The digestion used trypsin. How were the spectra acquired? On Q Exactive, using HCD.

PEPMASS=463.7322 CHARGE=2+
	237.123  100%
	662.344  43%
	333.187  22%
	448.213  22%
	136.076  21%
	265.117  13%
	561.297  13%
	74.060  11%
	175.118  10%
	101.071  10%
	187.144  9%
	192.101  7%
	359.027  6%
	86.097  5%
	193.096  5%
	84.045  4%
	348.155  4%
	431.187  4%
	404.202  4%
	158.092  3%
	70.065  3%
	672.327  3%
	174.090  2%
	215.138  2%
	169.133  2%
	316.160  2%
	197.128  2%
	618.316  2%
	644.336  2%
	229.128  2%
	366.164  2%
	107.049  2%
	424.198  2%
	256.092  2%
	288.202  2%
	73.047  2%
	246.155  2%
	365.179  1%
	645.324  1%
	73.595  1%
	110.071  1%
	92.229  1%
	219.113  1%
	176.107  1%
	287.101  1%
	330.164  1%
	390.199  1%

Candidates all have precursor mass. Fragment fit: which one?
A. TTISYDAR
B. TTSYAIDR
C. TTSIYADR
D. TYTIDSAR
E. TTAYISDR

Answer: D

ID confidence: near certain
Fragment matches: 175.118 (y1); 246.155 (y2); 333.187 (y3); 448.213 (y4); 561.297 (y5); 662.344 (y6); 265.117 (b2); 366.164 (b3); 158.092 (y1-NH3); 229.128 (y2-NH3); 316.160 (y3-NH3); 431.187 (y4-NH3); 644.336 (y6-H2O); 645.324 (y6-NH3); 404.202 (y7-H2O(2+)); 348.155 (b3-H2O); 74.060 (a1); 237.123 (a2); 187.144 (internal-TI-CO); 197.128 (internal-TI-H2O); 215.138 (internal-TI); 330.164 (internal-TID); 86.097 (imm. L/I); 136.076 (imm. Y)